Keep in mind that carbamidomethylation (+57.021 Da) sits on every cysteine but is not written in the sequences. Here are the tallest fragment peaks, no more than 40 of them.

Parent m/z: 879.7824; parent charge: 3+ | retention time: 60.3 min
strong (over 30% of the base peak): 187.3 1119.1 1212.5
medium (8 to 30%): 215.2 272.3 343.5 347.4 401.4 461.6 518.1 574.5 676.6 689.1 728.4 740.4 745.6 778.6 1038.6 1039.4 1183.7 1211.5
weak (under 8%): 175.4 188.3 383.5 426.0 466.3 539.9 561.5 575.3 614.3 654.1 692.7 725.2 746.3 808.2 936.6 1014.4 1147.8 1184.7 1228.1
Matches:
1. TLGECGFTSQTARPQAPATVGLAFR at M+1 | 80%
Observed mass: 2636.325 Da (M+1 peak)
Fragment assignments:
175.4 y1
466.3 y9²⁺
614.3 y12²⁺
692.7 y13²⁺
728.4 y14²⁺
778.6 y15²⁺
936.6 y18²⁺
1038.6 y20²⁺
1211.5 y23²⁺
808.2 y23³⁺
215.2 b2
272.3 b3
401.4 b4
561.5 b5
740.4 y21-H2O³⁺
187.3 a2

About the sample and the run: The sample was taken from Mus musculus. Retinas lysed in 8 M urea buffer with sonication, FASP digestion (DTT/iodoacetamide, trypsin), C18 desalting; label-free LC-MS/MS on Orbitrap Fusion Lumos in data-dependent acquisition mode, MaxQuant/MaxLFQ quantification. Recorded for this sample: material: retina; genotype: RhoP23H/WT heterozygous; health: retinitis pigmentosa model (autosomal dominant). Proteins were subjected to digestion with trypsin. Run on Orbitrap Fusion Lumos, fragmented with HCD. Expect fragment mass errors of up to 0.5 m/z.